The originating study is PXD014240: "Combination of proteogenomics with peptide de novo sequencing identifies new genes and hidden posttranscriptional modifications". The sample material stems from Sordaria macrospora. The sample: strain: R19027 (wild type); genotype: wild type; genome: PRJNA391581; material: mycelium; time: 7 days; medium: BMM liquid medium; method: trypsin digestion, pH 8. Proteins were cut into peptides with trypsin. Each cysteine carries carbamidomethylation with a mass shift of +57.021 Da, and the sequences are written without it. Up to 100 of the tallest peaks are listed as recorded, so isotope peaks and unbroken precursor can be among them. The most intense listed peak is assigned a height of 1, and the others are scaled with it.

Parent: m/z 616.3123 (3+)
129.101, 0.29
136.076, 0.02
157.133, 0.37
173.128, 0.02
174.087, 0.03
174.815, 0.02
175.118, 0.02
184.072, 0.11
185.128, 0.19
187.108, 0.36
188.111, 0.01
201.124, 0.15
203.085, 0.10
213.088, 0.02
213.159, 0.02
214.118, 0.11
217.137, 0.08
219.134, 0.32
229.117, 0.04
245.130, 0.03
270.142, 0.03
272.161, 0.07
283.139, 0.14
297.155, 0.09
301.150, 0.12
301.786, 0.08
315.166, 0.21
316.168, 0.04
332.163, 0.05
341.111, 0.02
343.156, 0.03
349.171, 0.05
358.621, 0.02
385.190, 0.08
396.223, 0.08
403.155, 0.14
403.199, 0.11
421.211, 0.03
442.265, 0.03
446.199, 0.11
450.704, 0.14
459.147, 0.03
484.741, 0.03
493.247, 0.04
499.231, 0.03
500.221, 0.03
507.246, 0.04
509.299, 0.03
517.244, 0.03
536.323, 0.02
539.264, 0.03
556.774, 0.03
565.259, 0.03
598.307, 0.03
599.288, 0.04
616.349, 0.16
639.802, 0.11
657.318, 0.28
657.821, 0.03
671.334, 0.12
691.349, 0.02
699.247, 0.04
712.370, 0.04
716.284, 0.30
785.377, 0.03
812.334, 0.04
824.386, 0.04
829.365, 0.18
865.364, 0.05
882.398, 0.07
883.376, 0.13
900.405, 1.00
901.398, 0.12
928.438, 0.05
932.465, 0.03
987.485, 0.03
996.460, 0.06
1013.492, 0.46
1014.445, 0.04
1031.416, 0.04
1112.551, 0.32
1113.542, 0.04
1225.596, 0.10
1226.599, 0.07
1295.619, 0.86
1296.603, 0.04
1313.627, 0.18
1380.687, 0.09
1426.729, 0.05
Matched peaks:
a2 157.133
b2 185.128
y2-H2O 201.124
int MA 203.085
int IV 213.159
int VN 214.118
int IM-CO 217.137
y2 219.134
int DI 229.117
int IM 245.130
b5-NH3²⁺ 270.142
y3-H2O 272.161
int VNS-H2O 283.139
int NSI-H2O 297.155
int VNS 301.150
int NSI 315.166
int IMA 316.168
int SIM 332.163
y4-H2O 403.199
y4 421.211
b4 442.265
b8²⁺ 450.704
int NDND 459.147
b9²⁺ 507.246
b12²⁺ 657.318
b12²⁺ M+1 657.821
b6 671.334
b7 785.377
b8-H2O 882.398
b8-NH3 883.376
b8 900.405
b9-NH3 996.460
b9 1013.492
b10 1112.551
b12-H2O 1295.619
b12-NH3 1296.603
b12 1313.627
Suggested sequence: ALKENDNDIVNSIMALS
How sure: 99%
Close rivals: none close
Theoretical neutral mass: 1845.9142 Da
Intensity explained: 63%
Cleavages seen: 10 of 16
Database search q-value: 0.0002
Species: Sordaria macrospora
Observed mass: 1845.915 Da
Termini: one end was not made by the enzyme
Order not fixed by the main ion series: A1-L2, K3-E4, N5-D6, N11-S12, M14-A15, L16-S17